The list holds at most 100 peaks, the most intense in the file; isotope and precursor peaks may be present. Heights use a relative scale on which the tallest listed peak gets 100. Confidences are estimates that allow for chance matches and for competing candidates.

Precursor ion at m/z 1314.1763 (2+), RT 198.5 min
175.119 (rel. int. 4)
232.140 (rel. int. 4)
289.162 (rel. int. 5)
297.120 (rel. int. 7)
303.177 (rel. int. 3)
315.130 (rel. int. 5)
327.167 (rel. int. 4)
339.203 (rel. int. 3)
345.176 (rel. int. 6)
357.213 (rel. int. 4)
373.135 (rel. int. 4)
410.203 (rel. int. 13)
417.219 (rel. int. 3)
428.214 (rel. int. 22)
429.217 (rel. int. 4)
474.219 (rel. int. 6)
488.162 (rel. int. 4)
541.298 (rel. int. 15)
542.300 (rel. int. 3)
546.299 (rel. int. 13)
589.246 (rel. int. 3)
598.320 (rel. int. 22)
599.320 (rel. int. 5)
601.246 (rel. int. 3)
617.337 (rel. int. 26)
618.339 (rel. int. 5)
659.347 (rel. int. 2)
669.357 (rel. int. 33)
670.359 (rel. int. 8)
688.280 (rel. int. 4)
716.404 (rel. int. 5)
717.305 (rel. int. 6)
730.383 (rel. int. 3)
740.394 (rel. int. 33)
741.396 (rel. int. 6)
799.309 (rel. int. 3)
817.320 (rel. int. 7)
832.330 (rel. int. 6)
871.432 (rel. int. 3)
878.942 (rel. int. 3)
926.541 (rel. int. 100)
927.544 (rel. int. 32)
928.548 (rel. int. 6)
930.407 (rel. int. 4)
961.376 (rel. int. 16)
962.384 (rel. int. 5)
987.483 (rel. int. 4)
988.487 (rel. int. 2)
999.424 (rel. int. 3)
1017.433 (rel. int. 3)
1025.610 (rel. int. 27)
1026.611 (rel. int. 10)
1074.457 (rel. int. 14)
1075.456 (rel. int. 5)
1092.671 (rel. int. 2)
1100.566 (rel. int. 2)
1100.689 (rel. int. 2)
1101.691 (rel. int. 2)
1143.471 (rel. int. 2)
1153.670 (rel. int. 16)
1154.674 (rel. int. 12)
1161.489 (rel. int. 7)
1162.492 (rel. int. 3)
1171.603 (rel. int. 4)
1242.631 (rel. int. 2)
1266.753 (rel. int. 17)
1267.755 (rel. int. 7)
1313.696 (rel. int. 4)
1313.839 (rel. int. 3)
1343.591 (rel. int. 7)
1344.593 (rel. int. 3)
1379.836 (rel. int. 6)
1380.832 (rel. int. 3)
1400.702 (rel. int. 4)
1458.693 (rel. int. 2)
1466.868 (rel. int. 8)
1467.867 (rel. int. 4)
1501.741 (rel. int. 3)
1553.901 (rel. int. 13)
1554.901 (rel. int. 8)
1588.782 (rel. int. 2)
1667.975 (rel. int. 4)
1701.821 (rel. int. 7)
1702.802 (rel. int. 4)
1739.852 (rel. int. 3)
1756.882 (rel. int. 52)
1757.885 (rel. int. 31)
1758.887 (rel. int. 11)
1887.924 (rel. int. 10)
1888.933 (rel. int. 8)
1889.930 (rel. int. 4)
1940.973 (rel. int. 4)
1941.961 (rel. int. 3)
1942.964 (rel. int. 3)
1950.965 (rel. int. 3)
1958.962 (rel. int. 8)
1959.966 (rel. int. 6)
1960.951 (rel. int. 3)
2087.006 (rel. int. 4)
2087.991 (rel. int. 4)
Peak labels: y1 +R 175.119, y2 +N 289.162, y5 +GTV 546.299, y6 +A 617.337, y7 +V 716.404, y9 +PL 926.541, y10 +V 1025.610, y11 +Q 1153.670, y12 +L 1266.753, y13 +L 1379.836, y14 +S 1466.868, y15 +S 1553.901, b3 +[Carbamyl]-TSI 345.176, b4 +E 474.219, b5 +D 589.246, b6 +Q 717.305, b7 +D 832.330, b8 +E 961.376, b9 +L 1074.457, b10 +S 1161.489, b15 1701.821, b3-H2O 327.167, b10-H2O 1143.471, b12-H2O 1343.591, int(EDQ) 373.135, int(EDQD) 488.162, y6 isotope 618.339, y9 isotope 927.544, y9 2nd isotope 928.548, b8 isotope 962.384, y10 isotope 1026.611, b9 isotope 1075.456, y11 isotope 1154.674, b10 isotope 1162.492, y12 isotope 1267.755, b12-H2O isotope 1344.593, y13 isotope 1380.832, y14 isotope 1467.867, y15 isotope 1554.901
Suggested sequence: [Carbamyl]-TSIEDQDELSSLLQVPLVAGTVNR
Certainty: high, 99%
Monoisotopic mass: 2626.3450 Da; Precursor mass error: -2.6 ppm; Share of listed intensity explained: 50%; Protein match: Eukaryotic translation initiation factor 6 (EIF6, P56537); Organism: Homo sapiens; Observed mass: 2626.338 Da; Residues whose order the peaks leave open: T1-I3, P16-L17, G20-V22

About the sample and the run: Species sampled: Homo sapiens. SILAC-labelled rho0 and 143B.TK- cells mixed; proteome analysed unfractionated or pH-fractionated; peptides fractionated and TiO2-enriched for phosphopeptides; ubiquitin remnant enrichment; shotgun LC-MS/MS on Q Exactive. The sample: material: cells; strain: 143B.TK- and its rho0 derivative (mixed); method: SILAC labelling, Q Exactive; silac mix: rho0 cells versus parental 143B.TK- cells. Digestion: trypsin. Fragmentation | HCD.